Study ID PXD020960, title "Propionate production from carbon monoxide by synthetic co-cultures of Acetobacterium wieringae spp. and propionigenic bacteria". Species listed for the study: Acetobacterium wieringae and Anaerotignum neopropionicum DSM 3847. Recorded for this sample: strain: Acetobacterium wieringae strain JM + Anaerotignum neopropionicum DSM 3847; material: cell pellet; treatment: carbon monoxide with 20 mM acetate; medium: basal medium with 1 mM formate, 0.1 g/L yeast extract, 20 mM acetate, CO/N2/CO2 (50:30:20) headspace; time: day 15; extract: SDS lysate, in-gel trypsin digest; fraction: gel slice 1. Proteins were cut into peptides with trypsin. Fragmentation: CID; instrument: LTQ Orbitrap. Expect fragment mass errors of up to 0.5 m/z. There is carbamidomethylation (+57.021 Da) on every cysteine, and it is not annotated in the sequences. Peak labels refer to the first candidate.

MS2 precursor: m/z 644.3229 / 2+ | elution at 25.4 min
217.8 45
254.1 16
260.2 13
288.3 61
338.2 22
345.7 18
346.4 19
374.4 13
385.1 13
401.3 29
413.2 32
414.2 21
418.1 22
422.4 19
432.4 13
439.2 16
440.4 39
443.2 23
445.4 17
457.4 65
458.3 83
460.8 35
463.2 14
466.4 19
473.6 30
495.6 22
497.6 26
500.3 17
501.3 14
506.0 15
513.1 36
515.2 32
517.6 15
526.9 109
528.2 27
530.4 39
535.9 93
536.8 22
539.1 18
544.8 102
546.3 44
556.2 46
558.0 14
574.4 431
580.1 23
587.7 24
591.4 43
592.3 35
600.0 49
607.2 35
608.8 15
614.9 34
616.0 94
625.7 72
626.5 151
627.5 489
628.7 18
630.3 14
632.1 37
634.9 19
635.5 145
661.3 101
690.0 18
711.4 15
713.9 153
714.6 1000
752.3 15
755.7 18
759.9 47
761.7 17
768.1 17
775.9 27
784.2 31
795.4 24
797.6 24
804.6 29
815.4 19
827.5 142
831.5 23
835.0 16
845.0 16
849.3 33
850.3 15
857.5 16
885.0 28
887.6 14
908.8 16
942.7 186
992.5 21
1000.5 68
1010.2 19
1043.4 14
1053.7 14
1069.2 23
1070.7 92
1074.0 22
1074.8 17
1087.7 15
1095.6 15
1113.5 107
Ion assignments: 288.3 y2 +IR, 401.3 y3 +I, 530.4 y4 +E, 627.5 y5 +P, 714.6 y6 +S, 827.5 y7 +I, 942.7 y8 +D, 1070.7 y9 +Q, 535.9 y9(2+), 616.0 y10(2+) +C, 574.4 b5, 661.3 b6 +S, 1000.5 b9 +PEI, 1113.5 b10 +I, 526.9 y9-H2O(2+), 443.2 b4-H2O, 556.2 b5-H2O, 546.3 a5, 635.5 precursor-H2O(2+), 628.7 y5 isotope
Best match: GCQDISPEIIR
Assignment confidence: very strong
Modified residues: only the fixed ones; Calculated monoisotopic mass: 1286.6289 Da; Mass error: +1.8 ppm; Matched intensity: 59%; Bond coverage: 10 of 10; Organism: Anaerotignum neopropionicum; Termini: one end was not made by the enzyme